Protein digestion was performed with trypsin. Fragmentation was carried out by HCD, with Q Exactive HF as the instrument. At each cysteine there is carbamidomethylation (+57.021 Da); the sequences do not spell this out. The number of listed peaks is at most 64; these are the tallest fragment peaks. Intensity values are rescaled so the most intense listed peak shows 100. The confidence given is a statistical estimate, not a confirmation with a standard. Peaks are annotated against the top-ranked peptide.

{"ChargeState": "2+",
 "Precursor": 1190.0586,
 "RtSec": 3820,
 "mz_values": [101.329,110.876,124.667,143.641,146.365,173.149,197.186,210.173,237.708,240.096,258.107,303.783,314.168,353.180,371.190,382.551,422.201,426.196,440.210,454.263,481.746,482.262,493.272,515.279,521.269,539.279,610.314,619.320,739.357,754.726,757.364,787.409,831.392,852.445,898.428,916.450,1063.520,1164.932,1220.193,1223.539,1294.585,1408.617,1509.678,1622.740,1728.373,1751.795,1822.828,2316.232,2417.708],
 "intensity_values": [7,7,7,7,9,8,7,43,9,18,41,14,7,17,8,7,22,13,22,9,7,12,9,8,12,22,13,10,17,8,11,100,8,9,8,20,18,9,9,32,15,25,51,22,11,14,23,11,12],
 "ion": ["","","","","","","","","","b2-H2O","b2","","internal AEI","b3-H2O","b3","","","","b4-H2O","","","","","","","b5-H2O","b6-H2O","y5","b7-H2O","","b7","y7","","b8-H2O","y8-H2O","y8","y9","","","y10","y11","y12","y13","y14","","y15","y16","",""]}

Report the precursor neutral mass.
Subtract 1.00728 from the m/z and multiply the result by 2: 2378.103 Da.

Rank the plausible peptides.
EQLSVAEITNACFEPANQMVK, good, 90%

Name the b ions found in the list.
b2, b3 and b7.

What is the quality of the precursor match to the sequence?
Using the theoretical m/z of 1190.0696, one obtains an error of -9.2 ppm.

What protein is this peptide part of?
Tubulin alpha chain (LOC116296994, A0A6P8HZX0, Actinia tenebrosa), residues 284 to 304 (shared; other genes: 2).